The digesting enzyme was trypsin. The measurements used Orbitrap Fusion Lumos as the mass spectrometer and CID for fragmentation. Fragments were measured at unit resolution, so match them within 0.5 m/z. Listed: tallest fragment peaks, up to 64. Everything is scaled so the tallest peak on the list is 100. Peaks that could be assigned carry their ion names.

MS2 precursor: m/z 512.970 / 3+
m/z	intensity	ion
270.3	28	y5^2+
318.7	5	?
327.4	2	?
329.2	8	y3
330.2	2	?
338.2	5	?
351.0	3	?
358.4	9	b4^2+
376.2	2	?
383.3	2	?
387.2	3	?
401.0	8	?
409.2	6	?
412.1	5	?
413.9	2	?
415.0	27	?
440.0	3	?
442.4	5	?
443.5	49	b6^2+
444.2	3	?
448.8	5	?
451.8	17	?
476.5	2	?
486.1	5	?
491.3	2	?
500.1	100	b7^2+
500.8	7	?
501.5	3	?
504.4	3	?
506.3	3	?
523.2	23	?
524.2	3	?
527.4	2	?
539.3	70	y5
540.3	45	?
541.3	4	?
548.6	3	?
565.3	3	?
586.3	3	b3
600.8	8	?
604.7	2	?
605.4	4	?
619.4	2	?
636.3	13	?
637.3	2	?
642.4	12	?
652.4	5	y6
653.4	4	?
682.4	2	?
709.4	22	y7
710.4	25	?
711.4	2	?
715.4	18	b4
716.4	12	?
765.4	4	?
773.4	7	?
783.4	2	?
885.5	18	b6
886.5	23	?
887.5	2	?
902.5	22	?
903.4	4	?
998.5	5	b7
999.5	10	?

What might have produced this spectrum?
1. (+229.16)-DLQEIGIPLGPR, probability 99%